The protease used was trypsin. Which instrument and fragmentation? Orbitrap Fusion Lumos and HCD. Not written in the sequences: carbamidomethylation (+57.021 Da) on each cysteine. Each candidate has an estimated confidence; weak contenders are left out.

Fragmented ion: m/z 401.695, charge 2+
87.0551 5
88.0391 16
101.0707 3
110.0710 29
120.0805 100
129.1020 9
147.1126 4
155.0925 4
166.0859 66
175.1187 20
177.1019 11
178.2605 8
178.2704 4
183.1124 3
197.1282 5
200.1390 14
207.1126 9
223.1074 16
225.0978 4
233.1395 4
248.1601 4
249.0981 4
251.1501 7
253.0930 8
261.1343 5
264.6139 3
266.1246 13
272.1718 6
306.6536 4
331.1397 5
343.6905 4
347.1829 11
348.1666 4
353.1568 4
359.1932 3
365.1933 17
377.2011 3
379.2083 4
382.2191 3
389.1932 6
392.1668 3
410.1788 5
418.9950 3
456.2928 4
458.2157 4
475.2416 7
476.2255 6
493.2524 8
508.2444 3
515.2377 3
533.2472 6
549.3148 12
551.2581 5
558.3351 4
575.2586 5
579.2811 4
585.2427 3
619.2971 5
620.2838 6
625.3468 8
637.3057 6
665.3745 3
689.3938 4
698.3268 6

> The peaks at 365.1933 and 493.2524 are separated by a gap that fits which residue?
The gap is 128.0591, which matches glutamine (Q), residue mass 128.0586.

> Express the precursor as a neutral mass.
A neutral mass of 801.375 Da follows from (m/z − 1.00728) × 2.

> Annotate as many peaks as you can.
166.0859 -> y1; 223.1074 -> y2; 575.2586 -> y5; 365.1933 -> b3; 493.2524 -> b4; 637.3057 -> b6; 347.1829 -> b3-H2O; 348.1666 -> b3-NH3; 475.2416 -> b4-H2O; 476.2255 -> b4-NH3; 619.2971 -> b6-H2O; 620.2838 -> b6-NH3; 87.0551 -> a1; 200.1390 -> a2; 251.1501 -> LH internal; 266.1246 -> HQ internal; 353.1568 -> HQS internal; 379.2083 -> LHQ internal; 410.1788 -> HQSG internal; 101.0707 -> imm(Q); 110.0710 -> imm(H); 120.0805 -> imm(F)

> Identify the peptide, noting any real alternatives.
NLHQSGF
Estimated confidence: fairly high